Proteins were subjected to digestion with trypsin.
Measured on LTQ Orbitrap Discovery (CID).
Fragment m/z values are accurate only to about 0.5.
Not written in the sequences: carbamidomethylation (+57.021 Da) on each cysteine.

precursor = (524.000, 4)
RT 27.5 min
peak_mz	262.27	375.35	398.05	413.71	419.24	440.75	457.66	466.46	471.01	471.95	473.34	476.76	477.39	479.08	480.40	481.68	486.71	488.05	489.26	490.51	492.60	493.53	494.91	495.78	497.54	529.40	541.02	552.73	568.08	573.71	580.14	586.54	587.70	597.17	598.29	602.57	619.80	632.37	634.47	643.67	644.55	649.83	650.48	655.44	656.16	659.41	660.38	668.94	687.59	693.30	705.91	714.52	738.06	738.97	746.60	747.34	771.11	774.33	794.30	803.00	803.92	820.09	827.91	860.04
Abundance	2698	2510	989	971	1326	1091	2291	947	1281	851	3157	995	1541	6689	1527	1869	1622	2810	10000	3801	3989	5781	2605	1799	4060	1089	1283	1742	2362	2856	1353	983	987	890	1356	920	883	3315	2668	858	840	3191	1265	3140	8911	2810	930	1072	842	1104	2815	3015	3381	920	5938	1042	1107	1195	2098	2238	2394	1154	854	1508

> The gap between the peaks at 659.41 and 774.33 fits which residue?
The distance between the peaks is 114.92, which fits the residue mass of aspartate (D), 115.03.

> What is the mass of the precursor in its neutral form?
Mass (neutral) 2091.971 Da, computed as (m/z − 1.00728) × 4.

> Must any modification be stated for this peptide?
Yes. Mods: oxidation on M4 and oxidation on M10.

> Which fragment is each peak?
y2	262.27
y3	375.35
y4	489.26
y6	659.41
y7	774.33
y16+++	632.37
b9++	529.40
b12+++	479.08
b13++	746.60
b14++	803.00
b15++	860.04

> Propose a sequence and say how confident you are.
KAIM[+15.9949]HHEGHM[+15.9949]DDGLNLSR (near certain)

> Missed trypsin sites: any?
n = 1; after K1.

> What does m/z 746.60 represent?
m/z 746.60 = b13++; the first 13 residues (KAIMHHEGHMDDG), charge 2+.

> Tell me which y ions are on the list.
y2, y3, y4, y6, y7 and y16.

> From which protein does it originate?
Ryanodine receptor 2 (Ryr2, E9Q401), residues 390 to 407.